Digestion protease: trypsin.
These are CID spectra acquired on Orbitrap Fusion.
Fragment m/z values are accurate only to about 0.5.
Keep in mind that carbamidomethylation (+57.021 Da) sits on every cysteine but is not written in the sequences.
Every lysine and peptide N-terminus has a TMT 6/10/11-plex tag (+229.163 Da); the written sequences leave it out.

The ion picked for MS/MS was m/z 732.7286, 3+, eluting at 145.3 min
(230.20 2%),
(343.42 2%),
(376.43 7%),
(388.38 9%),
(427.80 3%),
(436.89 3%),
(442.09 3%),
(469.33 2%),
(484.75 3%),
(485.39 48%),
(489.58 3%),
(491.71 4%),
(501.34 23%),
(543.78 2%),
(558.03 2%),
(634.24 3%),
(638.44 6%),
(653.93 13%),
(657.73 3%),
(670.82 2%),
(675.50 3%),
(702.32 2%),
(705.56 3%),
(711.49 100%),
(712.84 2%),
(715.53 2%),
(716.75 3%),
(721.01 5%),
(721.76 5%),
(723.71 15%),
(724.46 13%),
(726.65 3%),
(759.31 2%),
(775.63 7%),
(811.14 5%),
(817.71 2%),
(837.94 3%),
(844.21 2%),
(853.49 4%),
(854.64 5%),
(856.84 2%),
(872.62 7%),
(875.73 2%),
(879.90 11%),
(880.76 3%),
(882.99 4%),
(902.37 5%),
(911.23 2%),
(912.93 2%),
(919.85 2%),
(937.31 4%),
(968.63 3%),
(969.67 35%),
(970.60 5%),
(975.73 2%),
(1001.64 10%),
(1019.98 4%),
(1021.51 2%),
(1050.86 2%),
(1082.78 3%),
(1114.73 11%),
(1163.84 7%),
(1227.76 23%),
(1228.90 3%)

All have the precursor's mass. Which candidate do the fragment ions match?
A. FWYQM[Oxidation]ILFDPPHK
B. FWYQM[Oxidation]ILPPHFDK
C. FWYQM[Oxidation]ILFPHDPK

Candidate B. The counts of b and y ions that match are 11 for A, 18 for B and 11 for C.

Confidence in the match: 0.99
Ion assignments:
- 711.49: b9 2+
- 485.39: y6 2+
- 969.67: y6
- 501.34: b5 2+
- 1227.76: b7
- 653.93: b8-H2O 2+
- 1114.73: b6
- 1001.64: b5
- 388.38: y4 2+
- 376.43: y1
- 775.63: y4
- 872.62: y5
- 638.44: y3
- 970.60: y6 isotope
- 1082.78: y7
- 436.89: y5 2+
- 726.65: b3
- 1228.90: b7 isotope
- 817.71: y11 2+
- 558.03: b6 2+